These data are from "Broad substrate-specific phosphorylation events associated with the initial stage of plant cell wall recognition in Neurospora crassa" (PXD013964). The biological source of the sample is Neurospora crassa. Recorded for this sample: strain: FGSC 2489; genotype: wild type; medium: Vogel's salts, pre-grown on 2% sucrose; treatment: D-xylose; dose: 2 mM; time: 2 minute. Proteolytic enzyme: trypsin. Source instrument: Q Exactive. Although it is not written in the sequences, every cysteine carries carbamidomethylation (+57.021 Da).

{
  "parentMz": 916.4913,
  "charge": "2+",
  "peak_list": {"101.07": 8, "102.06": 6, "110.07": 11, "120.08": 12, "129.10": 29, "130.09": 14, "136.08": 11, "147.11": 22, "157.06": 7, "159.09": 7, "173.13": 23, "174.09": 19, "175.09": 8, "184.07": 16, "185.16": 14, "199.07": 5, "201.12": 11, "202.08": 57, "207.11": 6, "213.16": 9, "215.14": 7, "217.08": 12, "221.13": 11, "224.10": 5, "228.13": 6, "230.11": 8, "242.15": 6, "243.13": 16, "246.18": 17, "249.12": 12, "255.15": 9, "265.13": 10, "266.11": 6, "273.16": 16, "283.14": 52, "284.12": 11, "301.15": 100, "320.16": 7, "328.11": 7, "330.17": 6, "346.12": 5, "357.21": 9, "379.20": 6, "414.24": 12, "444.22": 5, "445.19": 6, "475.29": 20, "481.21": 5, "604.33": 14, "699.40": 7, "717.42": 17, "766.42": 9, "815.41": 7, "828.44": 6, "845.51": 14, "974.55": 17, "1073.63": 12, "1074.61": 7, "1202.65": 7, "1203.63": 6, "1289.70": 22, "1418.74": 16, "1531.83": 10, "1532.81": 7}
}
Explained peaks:
147.11,y1+ +K
246.18,y2+ +V
475.29,y4+ +TQ
604.33,y5+ +E
717.42,y6+ +L
845.51,y7+ +K
974.55,y8+ +E
1073.63,y9+ +V
1289.70,y11+ +SE
1418.74,y12+ +E
1531.83,y13+ +L
766.42,y13++
202.08,b2+ +NS
301.15,b3+ +V
414.24,b4+ +L
129.10,y1-H2O+
130.09,y1-NH3+
357.21,y3-NH3+
184.07,b2-H2O+
283.14,b3-H2O+
284.12,b3-NH3+
174.09,a2+
273.16,a3+
185.16,int. VL-CO
199.07,int. ES-H2O
213.16,int. VL
215.14,int. LE-CO
217.08,int. ES
228.13,int. QV
230.11,int. TQ
243.13,int. LE
328.11,int. ESE-H2O
330.17,int. LES
346.12,int. ESE
445.19,int. ESEV
101.07,immonium Q
102.06,immonium E
Interpretation: NSVLESEVEKLETQVK
Est. probability: 99%
Runners-up: nothing close
Error: +5.8 ppm | Intensity explained: 74% | Bonds covered: 12 of 15 | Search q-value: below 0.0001 | Measured neutral mass: 1830.968 Da | Residues whose order the peaks leave open: N1-S2, S6-E7, T13-Q14